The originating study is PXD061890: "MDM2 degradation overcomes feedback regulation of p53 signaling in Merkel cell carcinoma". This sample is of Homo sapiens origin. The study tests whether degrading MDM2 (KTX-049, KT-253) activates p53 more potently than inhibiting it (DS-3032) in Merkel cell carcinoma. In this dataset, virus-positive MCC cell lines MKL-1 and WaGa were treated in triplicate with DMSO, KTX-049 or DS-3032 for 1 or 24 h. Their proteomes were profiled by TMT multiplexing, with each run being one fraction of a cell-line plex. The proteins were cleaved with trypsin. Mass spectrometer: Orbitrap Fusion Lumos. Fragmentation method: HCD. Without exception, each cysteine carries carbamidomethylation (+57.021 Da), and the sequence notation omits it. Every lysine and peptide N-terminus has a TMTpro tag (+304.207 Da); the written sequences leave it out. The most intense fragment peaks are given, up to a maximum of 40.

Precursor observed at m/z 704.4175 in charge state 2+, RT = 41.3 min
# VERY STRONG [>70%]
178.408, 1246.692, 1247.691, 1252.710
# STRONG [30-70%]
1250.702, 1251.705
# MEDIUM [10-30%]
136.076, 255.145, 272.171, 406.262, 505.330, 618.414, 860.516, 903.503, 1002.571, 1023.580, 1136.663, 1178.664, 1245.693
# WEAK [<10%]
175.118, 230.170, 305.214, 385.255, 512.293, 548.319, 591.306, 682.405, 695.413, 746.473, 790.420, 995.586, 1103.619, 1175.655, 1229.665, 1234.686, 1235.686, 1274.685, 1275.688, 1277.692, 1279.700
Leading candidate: TVLQNYLPR (prob. 99%)
PTMs: only the fixed ones
Chemical formula: C58[13C]7H107N15[15N]2O17
Theoretical neutral mass: 1406.8206 Da
Precursor error: -0.1 ppm
Matched intensity: 27%
Bonds covered: 8 of 8
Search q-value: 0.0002
From protein: 2-hydroxyacyl-CoA lyase 1 (HACL1, Q9UJ83)
Residues: 407-415
Species: Homo sapiens
Order not fixed by the main ion series: none
Explained peaks: 136.076 is immonium Y | 175.118 is y1 | 255.145 is y2-17 | 272.171 is y2 | 305.214 is cleaved tag | 385.255 is y3 | 406.262 is b1 | 505.330 is b2 | 548.319 is y4 | 618.414 is b3 | 695.413 is p-18^2 | 746.473 is b4 | 790.420 is y6 | 860.516 is b5 | 903.503 is y7 | 995.586 is a6 | 1002.571 is y8 | 1023.580 is b6 | 1136.663 is b7